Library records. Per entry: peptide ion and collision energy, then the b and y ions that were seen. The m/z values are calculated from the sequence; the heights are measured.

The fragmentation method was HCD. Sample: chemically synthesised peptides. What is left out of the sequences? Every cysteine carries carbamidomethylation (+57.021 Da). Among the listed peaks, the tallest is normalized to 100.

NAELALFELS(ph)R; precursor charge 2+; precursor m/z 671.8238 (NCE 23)
175.119:27 y1
186.087:85 b2
315.130:73 b3
342.117:15 y2
428.214:58 b4
499.251:72 b5
584.244:27 y4
612.335:44 b6
731.312:95 y5
844.396:82 y6
915.434:100 y7
1028.518:69 y8
1157.560:42 y9

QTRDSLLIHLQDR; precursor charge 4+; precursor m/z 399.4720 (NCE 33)
175.119:34 y1
266.148:1 y4²⁺
290.146:7 y2
334.677:100 y5²⁺
386.215:4 b3
391.219:22 y6²⁺
418.204:46 y3
447.761:13 y7²⁺
489.607:4 y12³⁺
501.242:1 b4
504.303:3 y8²⁺
531.289:95 y4
588.274:2 b5
668.347:62 y5
701.358:2 b6
781.432:12 y6
894.516:2 y7

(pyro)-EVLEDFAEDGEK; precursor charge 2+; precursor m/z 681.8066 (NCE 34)
147.113:71 y1
211.108:47 b2
324.192:48 b3
333.177:59 y3
448.204:57 y4
453.234:9 b4
568.261:12 b5
577.246:44 y5
648.284:86 y6
795.352:68 y7
910.379:100 y8
1039.422:46 y9

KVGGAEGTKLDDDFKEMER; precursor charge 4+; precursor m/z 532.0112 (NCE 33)
175.119:53 y1
228.171:8 b2
304.162:11 y2
346.673:36 y5²⁺
413.251:6 b5
420.208:97 y6²⁺
435.202:33 y3
471.274:6 b10²⁺
477.721:17 y7²⁺
528.788:11 b11²⁺
535.235:14 y8²⁺
542.293:6 b6
564.245:100 y4
571.598:6 y14³⁺
586.301:8 b12²⁺
592.748:11 y9²⁺
595.277:8 y15³⁺
599.315:6 b7
614.284:8 y16³⁺
633.291:53 y17³⁺
643.815:22 b13²⁺
649.290:19 y10²⁺
666.314:22 y18³⁺
692.340:25 y5
700.362:8 b8
713.338:11 y11²⁺
763.861:6 y12²⁺
792.372:14 y13²⁺
839.408:6 y6
856.893:6 y14²⁺
920.923:3 y16²⁺
949.433:11 y17²⁺
954.435:3 y7

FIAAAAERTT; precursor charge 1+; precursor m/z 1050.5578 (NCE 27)
261.160:7 b2
332.197:19 b3
377.214:98 y3
403.234:23 b4
474.271:35 b5
545.308:30 b6
674.351:18 b7
830.452:100 b8
903.489:45 y9
931.500:73 b9